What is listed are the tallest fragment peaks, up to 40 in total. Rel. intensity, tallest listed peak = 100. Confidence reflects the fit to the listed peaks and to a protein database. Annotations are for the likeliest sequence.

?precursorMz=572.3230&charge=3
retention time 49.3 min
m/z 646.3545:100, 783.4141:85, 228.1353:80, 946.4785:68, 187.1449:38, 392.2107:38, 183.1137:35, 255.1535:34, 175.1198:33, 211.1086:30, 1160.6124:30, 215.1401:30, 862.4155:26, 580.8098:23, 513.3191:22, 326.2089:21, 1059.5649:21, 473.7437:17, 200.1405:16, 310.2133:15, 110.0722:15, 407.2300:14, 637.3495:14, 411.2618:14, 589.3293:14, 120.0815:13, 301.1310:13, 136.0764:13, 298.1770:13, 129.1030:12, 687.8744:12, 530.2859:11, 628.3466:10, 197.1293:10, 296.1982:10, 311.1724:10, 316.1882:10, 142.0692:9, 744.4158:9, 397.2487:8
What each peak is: 110.0722 -> Imm-H, 136.0764 -> Imm-Y, 175.1198 -> y1, 187.1449 -> internal LT-CO, 197.1293 -> internal LT-H2O, 200.1405 -> a2, 211.1086 -> b2-NH3, 215.1401 -> internal LT, 228.1353 -> b2, 298.1770 -> internal TIT-H2O, 301.1310 -> internal YH, 316.1882 -> internal TIT, 392.2107 -> y7++, 473.7437 -> y8++, 530.2859 -> y9++, 580.8098 -> y10++, 589.3293 -> y5, 628.3466 -> y6-H2O, 637.3495 -> y11++, 646.3545 -> y6, 687.8744 -> y12++, 744.4158 -> y13++, 783.4141 -> y7, 946.4785 -> y8, 1059.5649 -> y9, 1160.6124 -> y10
Leading candidate: LNLTITLYHGSVVER (confidence 0.99)
Mods: none | Chemical formula: C77H127N21O23 | Calculated mass: 1713.9414 Da | Explained intensity: 75% | Bonds covered: 10 of 14 | Protein's organism: Homo sapiens | Neutral mass: 1713.947 Da | Residues whose order the peaks leave open: L1-N2, S11-E14

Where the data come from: The origin of the sample is Homo sapiens. Fragmentation method: HCD.